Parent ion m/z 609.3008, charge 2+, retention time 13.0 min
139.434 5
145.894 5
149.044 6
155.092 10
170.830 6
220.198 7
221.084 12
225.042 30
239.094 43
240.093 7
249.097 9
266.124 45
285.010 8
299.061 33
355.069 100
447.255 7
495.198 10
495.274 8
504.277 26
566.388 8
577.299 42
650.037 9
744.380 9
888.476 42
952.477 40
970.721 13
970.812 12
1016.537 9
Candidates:
#1 HQTTM[Oxidation]VGTQAK (prob. 90%)
PTMs: oxidation on M5
Formula: C49H84N16O18S
Calculated mass: 1216.5870 Da
Precursor mass error: +0.0 ppm
Matched intensity: 39%
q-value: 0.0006
Protein's organism: Spironucleus salmonicida
Observed mass: 1216.587 Da
Order not fixed by the main ion series: H1-Q2, T3-V6, T8-K11
Peak labels: b2 (266.124) | y9-CH4SO (888.476) | precursor-CH4SO^2 (577.299) | y9 (952.477) | y5 (504.277) | y10-CH4SO (1016.537) | b2-NH3 (249.097) | y4 (447.255)

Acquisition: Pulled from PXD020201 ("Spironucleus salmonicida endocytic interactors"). The biological source of the sample is Spironucleus salmonicida. Sample details: extract: native anti-HA co-immunoprecipitation eluate. Protease for the digest: trypsin. Instrument for these spectra: Orbitrap Fusion Lumos.